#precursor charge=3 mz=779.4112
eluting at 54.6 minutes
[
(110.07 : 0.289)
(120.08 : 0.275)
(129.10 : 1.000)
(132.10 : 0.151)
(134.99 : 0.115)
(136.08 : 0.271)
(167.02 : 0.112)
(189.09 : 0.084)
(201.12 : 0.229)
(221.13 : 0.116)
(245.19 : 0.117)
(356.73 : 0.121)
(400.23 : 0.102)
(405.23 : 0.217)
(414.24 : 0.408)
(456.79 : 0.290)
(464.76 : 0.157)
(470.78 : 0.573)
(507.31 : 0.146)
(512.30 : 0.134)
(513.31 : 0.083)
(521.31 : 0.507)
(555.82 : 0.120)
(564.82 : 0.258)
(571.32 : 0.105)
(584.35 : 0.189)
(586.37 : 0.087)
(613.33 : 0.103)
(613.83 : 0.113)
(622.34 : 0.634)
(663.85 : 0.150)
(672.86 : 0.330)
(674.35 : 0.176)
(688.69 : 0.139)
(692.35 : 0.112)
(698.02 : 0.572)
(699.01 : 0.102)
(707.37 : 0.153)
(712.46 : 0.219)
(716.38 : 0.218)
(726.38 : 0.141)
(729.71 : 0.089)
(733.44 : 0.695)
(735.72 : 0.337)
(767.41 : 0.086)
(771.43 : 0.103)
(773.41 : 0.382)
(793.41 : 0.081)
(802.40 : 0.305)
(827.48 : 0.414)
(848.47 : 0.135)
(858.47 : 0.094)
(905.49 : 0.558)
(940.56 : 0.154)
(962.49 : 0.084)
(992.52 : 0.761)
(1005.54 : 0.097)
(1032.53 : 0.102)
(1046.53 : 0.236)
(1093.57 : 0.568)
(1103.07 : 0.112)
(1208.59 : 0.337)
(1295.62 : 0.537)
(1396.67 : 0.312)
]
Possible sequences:
  KRDLAKDITSDTSGDFRNALL - 99%
Modified residues: none
Theoretical neutral mass: 2335.2132 Da
Error: -0.6 ppm
Cleavages seen: 16 of 20
Source protein: Annexin A1 (ANXA1, P04083)
Protein positions: 161-181
Taxon: Homo sapiens
Explained peaks:
  120.08 Imm-F
  132.10 y1
  189.09 int(TS)
  245.19 y2
  356.73 b6^2
  400.23 b3
  405.23 b7-H2O^2
  414.24 b7^2
  470.78 b8^2
  512.30 b9-H2O^2
  513.31 b4
  521.31 b9^2
  555.82 b10-H2O^2
  564.82 b10^2
  584.35 b5
  586.37 y5
  613.33 b11-H2O^2
  613.83 b11-NH3^2
  622.34 b11^2
  663.85 b12-H2O^2
  672.86 b12^2
  707.37 b13-H2O^2
  712.46 b6
  716.38 b13^2
  733.44 y6
  773.41 precursor-H2O^3
  802.40 b15^2
  827.48 b7
  848.47 y7
  905.49 y8
  940.56 b8
  992.52 y9
  1046.53 b19^2
  1093.57 y10
  1103.07 b20^2
  1208.59 y11
  1295.62 y12
  1396.67 y13

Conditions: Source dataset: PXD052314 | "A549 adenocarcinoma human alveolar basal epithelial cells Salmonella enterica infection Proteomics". The study covers Escherichia coli and Homo sapiens. The sample: strain: A549; material: cells. Proteolytic digestion was not part of the sample preparation. Spectra were recorded on Orbitrap Exploris 480 using HCD fragmentation.